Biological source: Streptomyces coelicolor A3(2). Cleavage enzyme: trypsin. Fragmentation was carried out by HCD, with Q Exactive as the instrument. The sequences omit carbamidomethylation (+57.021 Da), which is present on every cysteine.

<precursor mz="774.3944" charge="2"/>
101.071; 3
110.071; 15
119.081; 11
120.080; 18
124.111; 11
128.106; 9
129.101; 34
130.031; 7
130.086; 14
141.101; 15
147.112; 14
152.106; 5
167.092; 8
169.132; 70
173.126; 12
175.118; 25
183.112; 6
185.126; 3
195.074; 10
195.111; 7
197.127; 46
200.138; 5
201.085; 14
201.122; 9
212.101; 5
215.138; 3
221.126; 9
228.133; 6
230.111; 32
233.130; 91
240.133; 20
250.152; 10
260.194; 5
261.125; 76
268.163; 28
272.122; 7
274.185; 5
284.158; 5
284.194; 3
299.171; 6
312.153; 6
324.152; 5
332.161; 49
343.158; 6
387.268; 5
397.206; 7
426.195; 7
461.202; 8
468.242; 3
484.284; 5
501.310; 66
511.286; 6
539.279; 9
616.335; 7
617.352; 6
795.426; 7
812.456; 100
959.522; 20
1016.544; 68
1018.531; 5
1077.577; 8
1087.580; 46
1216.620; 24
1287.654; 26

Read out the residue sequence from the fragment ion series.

For precursor m/z 774.3944 and charge 2+: neutral mass 1546.774 Da.

y series from the C-terminal end, starting value H2O + H+ (19.018):
y1 175.118: +156.100 = R
y2 274.185: +99.067 = V
y3 387.268: +113.083 = L/I
y4 501.310: +114.042 = N
y5 616.335: +115.025 = D
y7 812.456: +196.121 = a gap that could be P + V
y8 959.522: +147.066 = F
y9 1016.544: +57.022 = G
y10 1087.580: +71.036 = A
y11 1216.620: +129.040 = E
y12 1287.654: +71.034 = A
From the last y ion up to MH+: 260.13 = a gap that could be L/I + M(+15.99), or P + Y

The b-ion series, read from the N-terminus, with a start of 1.007 (one proton):
b2 261.125: +260.118 = a gap that could be L/I + M(+15.99), or P + Y
b3 332.161: +71.036 = A
b4 461.202: +129.041 = E

What the steps support is {260.118}AEAGF{196.121}DNLVR; they leave the rest open. Read L as L or I.

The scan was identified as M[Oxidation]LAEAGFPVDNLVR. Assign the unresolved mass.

Gap 260.118 -> M[Oxidation]L (260.119)
Gap 196.121 -> PV (196.121)
Total: 1546.781 Da calculated, 1546.774 Da from the precursor.

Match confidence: 99%
Annotated peaks:
y7: 812.456
a2: 233.130
b2: 261.125
y9: 1016.544
y4: 501.310
b3: 332.161
b2-CH4SO: 197.127
y10: 1087.580
b3-CH4SO: 268.163
y12: 1287.654
y1: 175.118
y11: 1216.620
y8: 959.522
immonium F: 120.080
internal AE: 201.085
internal PVDNL: 539.279
b4: 461.202
b4-CH4SO: 397.206
internal AEA: 272.122
y7-NH3: 795.426
internal PVDN: 426.195
y5: 616.335
internal PVD: 312.153
internal NL: 228.133
internal DNL: 343.158
y4-NH3: 484.284
y3: 387.268
internal NL-CO: 200.138
y2: 274.185
internal LA: 185.126
b5-CH4SO: 468.242